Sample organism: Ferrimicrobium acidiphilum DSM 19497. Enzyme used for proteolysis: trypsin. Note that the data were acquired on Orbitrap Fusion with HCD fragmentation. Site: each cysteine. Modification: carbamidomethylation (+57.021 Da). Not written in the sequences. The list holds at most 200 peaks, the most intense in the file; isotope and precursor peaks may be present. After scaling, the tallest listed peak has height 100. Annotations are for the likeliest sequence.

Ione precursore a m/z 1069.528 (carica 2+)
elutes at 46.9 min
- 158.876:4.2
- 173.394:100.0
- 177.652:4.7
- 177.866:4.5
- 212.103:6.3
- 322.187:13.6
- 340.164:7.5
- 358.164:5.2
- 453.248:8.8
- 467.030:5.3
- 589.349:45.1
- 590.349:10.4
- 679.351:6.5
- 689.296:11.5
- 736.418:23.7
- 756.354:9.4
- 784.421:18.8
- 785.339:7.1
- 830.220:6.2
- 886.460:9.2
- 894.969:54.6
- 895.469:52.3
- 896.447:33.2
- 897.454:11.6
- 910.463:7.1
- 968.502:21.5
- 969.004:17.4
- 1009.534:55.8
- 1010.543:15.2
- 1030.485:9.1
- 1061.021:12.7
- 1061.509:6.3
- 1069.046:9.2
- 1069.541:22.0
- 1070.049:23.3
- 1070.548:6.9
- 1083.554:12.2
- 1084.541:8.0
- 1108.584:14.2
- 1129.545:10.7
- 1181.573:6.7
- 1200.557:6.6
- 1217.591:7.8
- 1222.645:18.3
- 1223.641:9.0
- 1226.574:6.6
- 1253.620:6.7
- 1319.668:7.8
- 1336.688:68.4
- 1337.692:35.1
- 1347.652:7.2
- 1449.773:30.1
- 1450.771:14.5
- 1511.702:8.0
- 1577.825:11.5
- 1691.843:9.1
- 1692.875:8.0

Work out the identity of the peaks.
y2 322.19; y5 589.35; y6 736.42; y7 896.45; y8 1009.53; y10 1222.65; y11 1336.69; y12 1449.77; y13 1577.83; y15²⁺ 894.97; y16²⁺ 968.50; b6 689.30; y11-NH3 1319.67; y15-NH3²⁺ 886.46; p-NH3²⁺ 1061.02; int(PN) 212.10; int(PNQ) 340.16; int(PNQI) 453.25; y5 M+1 590.35; y15²⁺ M+1 895.47; y7 M+1 897.45; y16²⁺ M+1 969.00; y8 M+1 1010.54; y10 M+1 1223.64; y11 M+1 1337.69; y12 M+1 1450.77

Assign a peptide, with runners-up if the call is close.
SDFPNQINNVLCFPGIFR 99%

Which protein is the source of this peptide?
NAD-dependent malic enzyme (FEAC_09470, A0A0D8FVD9), residues 384 to 401.

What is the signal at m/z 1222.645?
The peak at m/z 1222.645 is the ion y10, which here means the last 10 residues (NVLCFPGIFR), charge 1+.